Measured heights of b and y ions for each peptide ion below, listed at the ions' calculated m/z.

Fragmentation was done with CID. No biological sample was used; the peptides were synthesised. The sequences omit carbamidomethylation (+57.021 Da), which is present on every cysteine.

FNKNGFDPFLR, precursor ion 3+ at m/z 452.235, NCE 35
175.12 → 3 (y1)
262.12 → 11 (b2)
266.67 → 77 (y4++)
288.20 → 7 (y2)
324.18 → 22 (y5++)
354.68 → 6 (b6++)
390.21 → 4 (b3)
397.71 → 3 (y6++)
412.19 → 100 (b7++)
426.22 → 1 (y7++)
435.27 → 19 (y3)
483.25 → 2 (y8++)
504.26 → 2 (b4)
532.32 → 100 (y4)
534.25 → 4 (b9++)
547.29 → 46 (y9++)
561.28 → 6 (b5)
604.31 → 19 (y10++)
647.35 → 23 (y5)
708.35 → 8 (b6)
823.37 → 19 (b7)

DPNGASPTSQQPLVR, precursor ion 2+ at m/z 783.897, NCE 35
274.19 → 2 (y2)
384.15 → 4 (b4)
455.19 → 23 (b5)
484.32 → 40 (y4)
513.29 → 4 (y9++)
542.22 → 34 (b6)
556.81 → 4 (y10++)
612.38 → 15 (y5)
620.84 → 5 (y12++)
677.86 → 7 (y13++)
726.38 → 11 (y14++)
740.44 → 12 (y6)
827.47 → 13 (y7)
928.52 → 3 (y8)
955.41 → 7 (b10)
1025.57 → 100 (y9)
1083.47 → 20 (b11)
1112.61 → 59 (y10)
1183.64 → 6 (y11)
1240.66 → 12 (y12)
1293.61 → 2 (b13)
1354.71 → 1 (y13)
1392.68 → 9 (b14)

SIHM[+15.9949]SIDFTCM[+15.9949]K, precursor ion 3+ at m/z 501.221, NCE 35
201.12 → 4 (b2)
227.59 → 1 (y3++)
278.12 → 8 (y4++)
286.63 → 3 (b5++)
294.15 → 6 (y2)
338.18 → 4 (b3)
343.17 → 40 (b6++)
351.65 → 44 (y5++)
400.68 → 100 (b7++)
409.16 → 31 (y6++)
454.18 → 36 (y3)
465.71 → 21 (y7++)
474.22 → 81 (b8++)
485.22 → 21 (b4)
524.74 → 14 (b9++)
555.23 → 57 (y4)
572.25 → 15 (b5)
582.74 → 6 (y9++)
604.76 → 11 (b10++)
651.27 → 25 (y10++)
678.28 → 11 (b11++)
685.33 → 53 (b6)
702.29 → 47 (y5)
707.81 → 1 (y11++)
800.36 → 33 (b7)
817.32 → 85 (y6)
947.43 → 4 (b8)

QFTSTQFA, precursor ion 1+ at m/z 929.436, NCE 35
276.13 → 2 (b2)
365.18 → 7 (y3)
377.18 → 4 (b3)
464.21 → 7 (b4)
466.23 → 4 (y4)
553.26 → 9 (y5)
565.26 → 37 (b5)
654.31 → 33 (y6)
693.32 → 74 (b6)
801.38 → 7 (y7)
840.39 → 100 (b7)

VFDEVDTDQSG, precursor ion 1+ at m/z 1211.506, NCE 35
362.17 → 2 (b3)
491.21 → 8 (b4)
507.20 → 3 (y5)
590.28 → 16 (b5)
622.23 → 14 (y6)
705.31 → 23 (b6)
721.30 → 9 (y7)
806.36 → 32 (b7)
850.34 → 5 (y8)
921.38 → 65 (b8)
965.37 → 7 (y9)
1049.44 → 100 (b9)
1136.47 → 97 (b10)